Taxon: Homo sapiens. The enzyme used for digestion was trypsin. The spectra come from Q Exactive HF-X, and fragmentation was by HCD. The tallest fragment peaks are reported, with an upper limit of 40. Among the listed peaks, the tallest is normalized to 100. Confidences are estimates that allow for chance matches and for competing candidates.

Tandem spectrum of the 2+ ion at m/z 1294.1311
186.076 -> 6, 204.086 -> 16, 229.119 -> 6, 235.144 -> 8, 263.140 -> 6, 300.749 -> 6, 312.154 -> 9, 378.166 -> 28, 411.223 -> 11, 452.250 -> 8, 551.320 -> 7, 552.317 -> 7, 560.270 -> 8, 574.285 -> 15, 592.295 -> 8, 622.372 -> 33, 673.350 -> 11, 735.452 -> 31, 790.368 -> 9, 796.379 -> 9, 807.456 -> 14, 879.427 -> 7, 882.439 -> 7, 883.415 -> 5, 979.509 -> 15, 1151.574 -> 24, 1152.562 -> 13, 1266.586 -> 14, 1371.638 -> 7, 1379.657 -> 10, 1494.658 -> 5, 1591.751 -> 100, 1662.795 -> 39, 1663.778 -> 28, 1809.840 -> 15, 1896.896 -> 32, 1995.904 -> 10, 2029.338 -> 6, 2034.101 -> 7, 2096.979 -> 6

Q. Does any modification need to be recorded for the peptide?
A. None.

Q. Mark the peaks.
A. 622.372 is y6, 735.452 is y7 +L, 979.509 is y9 +ED, 1151.574 is y11 +GD, 1266.586 is y12 +D, 1379.657 is y13 +I, 1591.751 is y15 +PD, 796.379 is y15²⁺, 1662.795 is y16 +A, 1809.840 is y17 +F, 1896.896 is y18 +S, 2096.979 is y20 +TV, 263.140 is b2 +YV, 378.166 is b3 +D, 592.295 is b5 +LT, 574.285 is b5-H2O, 673.350 is b6-H2O, 235.144 is a2, 229.119 is DL internal

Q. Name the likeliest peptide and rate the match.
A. YVDLTVSFAPDIDGDEDLPGPPVR (0.99)

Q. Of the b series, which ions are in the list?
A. b2, b3 and b5.